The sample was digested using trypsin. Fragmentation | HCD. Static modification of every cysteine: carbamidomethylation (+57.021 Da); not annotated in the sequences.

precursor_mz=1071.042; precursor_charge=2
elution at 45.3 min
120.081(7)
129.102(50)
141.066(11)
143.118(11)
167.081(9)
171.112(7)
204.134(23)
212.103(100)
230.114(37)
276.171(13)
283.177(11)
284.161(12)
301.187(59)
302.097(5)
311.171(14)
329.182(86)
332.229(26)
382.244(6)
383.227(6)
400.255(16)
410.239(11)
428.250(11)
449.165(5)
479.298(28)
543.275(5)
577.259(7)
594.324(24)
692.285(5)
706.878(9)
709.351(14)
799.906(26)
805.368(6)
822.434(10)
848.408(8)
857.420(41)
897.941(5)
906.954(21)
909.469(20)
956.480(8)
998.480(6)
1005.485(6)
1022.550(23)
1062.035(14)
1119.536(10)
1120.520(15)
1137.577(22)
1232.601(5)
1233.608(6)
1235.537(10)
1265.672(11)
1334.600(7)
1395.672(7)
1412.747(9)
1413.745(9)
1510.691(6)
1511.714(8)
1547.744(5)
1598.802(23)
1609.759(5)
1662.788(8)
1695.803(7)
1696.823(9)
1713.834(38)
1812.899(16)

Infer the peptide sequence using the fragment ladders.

With a charge of 2+, the precursor at m/z 1071.042 amounts to 2140.069 Da as a neutral molecule.

y ions, from the C-terminus, starting at water plus a proton (19.018):
y2 204.134: +185.116 = a gap that fits G + K (order open)
y3 332.229: +128.095 = K
y4 479.298: +147.069 = F
y5 594.324: +115.026 = D
y6 709.351: +115.027 = D
y7 822.434: +113.083 = L/I
y8 909.469: +87.035 = S
y9 1022.550: +113.081 = L/I
y10 1137.577: +115.027 = D
y11 1265.672: +128.095 = K
y12 1412.747: +147.075 = F
y14 1598.802: +186.055 = a gap that fits A + D, or E + G (order open)
y15 1713.834: +115.032 = a mass that would fit D
y16 1812.899: +99.065 = V
Gap from the last y ion to MH+: 328.18 = an open gap

Starting from a proton (1.007), the b series reads from the N-terminus:
b(n) 230.114: +229.107 = a gap that fits Q + T (order open)
b(n) 329.182: +99.068 = V
b(n) 428.250: +99.068 = V
b(n) 543.275: +115.025 = a mass that would fit D
b(n) 1119.536: +576.261 = an open gap
b(n) 1547.744: +428.208 = an open gap
b(n) 1662.788: +115.044 = D

What the steps support is [229.107 Da]VV[115.025 Da][186.055 Da]FKDLSLDDFK[185.116 Da]; they leave the rest open. Any L could be I.

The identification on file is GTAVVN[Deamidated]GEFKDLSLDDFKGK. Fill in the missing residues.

- GTA: calculated 229.106, observed 229.107
- N[Deamidated]: calculated 115.027, observed 115.025
- GE: calculated 186.064, observed 186.055
- GK: calculated 185.116, observed 185.116
Whole peptide: calculated 2140.069 Da, measured 2140.069.

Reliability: firm, 99%
Interpreted peaks: {"y2": 204.134, "y3": 332.229, "y4": 479.298, "y5": 594.324, "y6": 709.351, "y7": 822.434, "y8": 909.469, "y9": 1022.550, "y10": 1137.577, "y11": 1265.672, "y12": 1412.747, "y12++": 706.878, "y14": 1598.802, "y14++": 799.906, "y15": 1713.834, "y15++": 857.420, "y16": 1812.899, "y16++": 906.954, "y17++": 956.480, "b3": 230.114, "b4": 329.182, "b5": 428.250, "b6": 543.275, "b11": 1119.536, "b15": 1547.744, "b16": 1662.788, "y1-H2O": 129.102, "y15-H2O++": 848.408, "y16-H2O++": 897.941, "b2-H2O": 141.066, "b3-H2O": 212.103, "b4-H2O": 311.171, "b5-H2O": 410.239, "a4": 301.187, "a5": 400.255, "precursor-H2O++": 1062.035, "int(AV-CO)": 143.118, "int(AV)": 171.112, "int(FK)": 276.171, "int(N[Deamidated]GE)": 302.097, "int(N[Deamidated]GEF)": 449.165, "imm. F": 120.081, "y12 isotope": 1413.745}